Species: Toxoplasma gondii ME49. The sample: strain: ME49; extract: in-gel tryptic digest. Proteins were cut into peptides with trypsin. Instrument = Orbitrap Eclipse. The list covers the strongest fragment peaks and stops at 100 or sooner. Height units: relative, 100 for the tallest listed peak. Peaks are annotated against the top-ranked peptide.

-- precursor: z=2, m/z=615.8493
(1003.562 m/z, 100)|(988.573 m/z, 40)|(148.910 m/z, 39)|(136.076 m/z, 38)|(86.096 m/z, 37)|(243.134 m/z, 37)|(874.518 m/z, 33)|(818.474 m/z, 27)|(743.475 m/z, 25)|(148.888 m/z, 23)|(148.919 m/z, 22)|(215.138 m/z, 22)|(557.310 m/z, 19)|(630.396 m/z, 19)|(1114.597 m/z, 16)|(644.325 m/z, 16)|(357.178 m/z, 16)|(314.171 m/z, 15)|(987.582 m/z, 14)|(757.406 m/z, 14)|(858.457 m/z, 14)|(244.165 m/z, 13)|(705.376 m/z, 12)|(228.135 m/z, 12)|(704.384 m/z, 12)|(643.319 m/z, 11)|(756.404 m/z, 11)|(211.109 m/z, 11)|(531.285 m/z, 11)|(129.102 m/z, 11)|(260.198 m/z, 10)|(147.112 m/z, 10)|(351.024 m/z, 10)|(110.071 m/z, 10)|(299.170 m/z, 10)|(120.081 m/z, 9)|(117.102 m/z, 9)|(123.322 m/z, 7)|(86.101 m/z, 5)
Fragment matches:
- y8, 1003.56
- imm(L/I), 86.10
- y7, 874.52
- y6, 743.48
- y9-H2O 2+, 557.31
- y5, 630.40
- y9-NH3, 1114.60
- b3, 357.18
- b2, 228.14
- b2-NH3, 211.11
Sequence: VQEMLQTLLR, high, 90%
Chemical formula: C53H95N15O16S; Theoretical neutral mass: 1229.6802 Da; Cleavages seen: 4 of 9; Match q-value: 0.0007; Neutral mass: 1229.684 Da